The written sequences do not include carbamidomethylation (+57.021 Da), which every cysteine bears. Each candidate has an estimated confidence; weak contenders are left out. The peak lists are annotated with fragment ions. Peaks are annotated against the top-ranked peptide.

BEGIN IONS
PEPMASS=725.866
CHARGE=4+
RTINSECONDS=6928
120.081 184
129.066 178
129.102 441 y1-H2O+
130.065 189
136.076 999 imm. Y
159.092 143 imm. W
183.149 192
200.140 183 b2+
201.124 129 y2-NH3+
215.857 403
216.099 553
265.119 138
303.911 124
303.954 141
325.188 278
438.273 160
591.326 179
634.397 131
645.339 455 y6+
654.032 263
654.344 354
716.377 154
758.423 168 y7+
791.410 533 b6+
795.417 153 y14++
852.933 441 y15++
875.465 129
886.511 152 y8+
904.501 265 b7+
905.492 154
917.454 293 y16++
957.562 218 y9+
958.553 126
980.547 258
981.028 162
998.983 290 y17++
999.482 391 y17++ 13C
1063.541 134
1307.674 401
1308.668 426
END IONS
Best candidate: AKYWELIYEDCMDLIAKLPCVAAK
Confidence in the match: 0.90
PTMs: only the fixed ones; Formula: C132H206N30O37S3; Bond coverage: 10 of 23; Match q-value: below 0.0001; Taxon: Mus musculus; Neutral mass: 2899.435 Da

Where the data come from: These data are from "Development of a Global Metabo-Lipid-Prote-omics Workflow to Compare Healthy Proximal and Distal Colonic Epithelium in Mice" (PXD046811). Source species: Mus musculus. Conditions of this sample: genotype: wild type; health: healthy. Cleavage enzyme: trypsin. The instrument was Q Exactive HF-X, and the fragmentation method was HCD.